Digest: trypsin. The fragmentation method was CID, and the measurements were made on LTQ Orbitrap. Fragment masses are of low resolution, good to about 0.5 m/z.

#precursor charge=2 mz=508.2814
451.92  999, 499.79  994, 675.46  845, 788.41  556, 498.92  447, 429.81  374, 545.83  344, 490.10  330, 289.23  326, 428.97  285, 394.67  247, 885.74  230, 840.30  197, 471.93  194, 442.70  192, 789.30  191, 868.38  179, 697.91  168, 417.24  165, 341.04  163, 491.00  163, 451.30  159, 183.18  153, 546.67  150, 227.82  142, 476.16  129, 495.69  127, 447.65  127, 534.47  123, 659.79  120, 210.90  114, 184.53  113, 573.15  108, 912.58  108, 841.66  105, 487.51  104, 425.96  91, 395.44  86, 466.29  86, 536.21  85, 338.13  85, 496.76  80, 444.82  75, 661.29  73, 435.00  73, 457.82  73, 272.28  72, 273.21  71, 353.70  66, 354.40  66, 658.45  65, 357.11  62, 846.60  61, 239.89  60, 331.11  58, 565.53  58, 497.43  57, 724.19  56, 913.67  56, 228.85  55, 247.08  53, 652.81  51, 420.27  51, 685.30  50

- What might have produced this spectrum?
  - INLEEKNR (confidence 99%)

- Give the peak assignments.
  289.23 is y2 | 417.24 is y3 | 675.46 is y5 | 338.13 is y5 2+ | 788.41 is y6 | 394.67 is y6 2+ | 451.92 is y7 2+ | 341.04 is b3 | 498.92 is precursor-H2O 2+ | 789.30 is y6 M+1

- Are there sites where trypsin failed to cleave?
  Missed sites: 1, after K6.

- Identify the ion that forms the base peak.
  m/z 451.92: y7 2+, the last 7 residues (NLEEKNR), charge 2+.